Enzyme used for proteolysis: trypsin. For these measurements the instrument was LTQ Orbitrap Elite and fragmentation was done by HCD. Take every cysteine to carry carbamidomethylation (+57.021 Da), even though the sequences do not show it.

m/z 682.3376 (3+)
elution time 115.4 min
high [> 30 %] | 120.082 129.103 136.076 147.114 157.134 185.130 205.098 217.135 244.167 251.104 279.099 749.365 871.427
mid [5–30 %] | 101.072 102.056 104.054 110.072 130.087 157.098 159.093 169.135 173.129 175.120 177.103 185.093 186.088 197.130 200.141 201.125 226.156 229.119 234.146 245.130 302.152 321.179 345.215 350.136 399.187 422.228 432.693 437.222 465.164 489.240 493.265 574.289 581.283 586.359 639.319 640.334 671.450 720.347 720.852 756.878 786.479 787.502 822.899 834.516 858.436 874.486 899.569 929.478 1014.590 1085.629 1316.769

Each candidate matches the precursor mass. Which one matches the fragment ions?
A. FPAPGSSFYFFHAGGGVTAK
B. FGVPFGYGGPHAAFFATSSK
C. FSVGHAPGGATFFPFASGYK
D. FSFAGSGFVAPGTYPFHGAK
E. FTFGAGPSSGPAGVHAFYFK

B, sequence FGVPFGYGGPHAAFFATSSK.

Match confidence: 99%
Assigned peaks:
110.072 imm(H)
120.082 imm(F)
129.103 y1-H2O
130.087 y1-NH3
136.076 imm(Y)
147.114 y1
177.103 a2
205.098 b2
234.146 y2
302.152 PFG internal
321.179 y3
422.228 y4
437.222 AAFF internal
493.265 y5
581.283 y17+++
639.319 y13++
640.334 y6
720.852 y14++
749.365 y15++
822.899 y16++
858.436 y8
871.427 y17++
929.478 y9
Likely interfering peptide: DYADISIAVATPK (2+), giving y2 244.167, b2 279.099, y3 345.215, b3 350.136, b4 465.164, y6 586.359, y8 786.479, y10 1014.590, y11 1085.629